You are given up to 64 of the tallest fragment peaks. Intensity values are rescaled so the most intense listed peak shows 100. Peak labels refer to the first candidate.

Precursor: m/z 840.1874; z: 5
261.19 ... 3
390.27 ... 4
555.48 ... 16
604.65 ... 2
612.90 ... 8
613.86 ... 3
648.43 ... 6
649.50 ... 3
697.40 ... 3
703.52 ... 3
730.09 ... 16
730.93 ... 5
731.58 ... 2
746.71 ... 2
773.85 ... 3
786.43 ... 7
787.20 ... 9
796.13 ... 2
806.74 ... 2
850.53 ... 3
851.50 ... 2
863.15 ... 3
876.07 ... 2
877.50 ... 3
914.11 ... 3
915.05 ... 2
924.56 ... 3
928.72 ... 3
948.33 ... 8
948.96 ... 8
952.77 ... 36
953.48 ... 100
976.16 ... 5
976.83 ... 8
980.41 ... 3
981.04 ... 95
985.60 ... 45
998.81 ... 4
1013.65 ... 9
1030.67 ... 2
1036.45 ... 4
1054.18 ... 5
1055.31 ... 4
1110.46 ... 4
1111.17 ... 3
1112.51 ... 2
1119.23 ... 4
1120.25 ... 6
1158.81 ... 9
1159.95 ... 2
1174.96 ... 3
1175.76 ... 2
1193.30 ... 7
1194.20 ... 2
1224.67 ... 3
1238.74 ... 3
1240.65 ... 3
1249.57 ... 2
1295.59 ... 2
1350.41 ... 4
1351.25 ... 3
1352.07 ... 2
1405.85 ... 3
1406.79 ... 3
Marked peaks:
m/z 261.19: b2
m/z 390.27: b3
m/z 555.48: y10++
m/z 612.90: y11++
m/z 697.40: y6
m/z 730.09: y13++
m/z 924.56: y8
m/z 981.04: b16-H2O++
m/z 1158.81: y20++
m/z 1224.67: y11
m/z 1238.74: y21++
m/z 1249.57: b20++
m/z 1295.59: y12
Leading candidate: FLEPFDIDDHQQVHC[Carbamidomethyl]PYDQLQIYAN[Deamidated]GKNIGEFC[Carbamidomethyl]GK
Estimated probability: 0.85
Also possible: FLEPFDIDDHQQVHC[Carbamidomethyl]PYDQLQIYANGKN[Deamidated]IGEFC[Carbamidomethyl]GK - 0.10
Positional isomers that this scan does not fully resolve.
Mods: carbamidomethylation on C15, deamidation on N25 and carbamidomethylation on C33
Theoretical neutral mass: 4195.9044 Da
Error: -0.9 ppm
Bonds covered: 11 of 34
Protein: Complement C1r subcomponent (C1R, P00736)
Location: 236-270
Precursor neutral mass: 4195.901 Da
Order not fixed by the main ion series: F1-L2, P4-H14, P16-L20, Q21-I22, G26-K27, N28-I29, G30-K35

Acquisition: Species: Homo sapiens. Cleaved with trypsin. Acquisition details: instrument LTQ Orbitrap Velos, fragmentation CID. Fragment masses are of low resolution, good to about 0.5 m/z.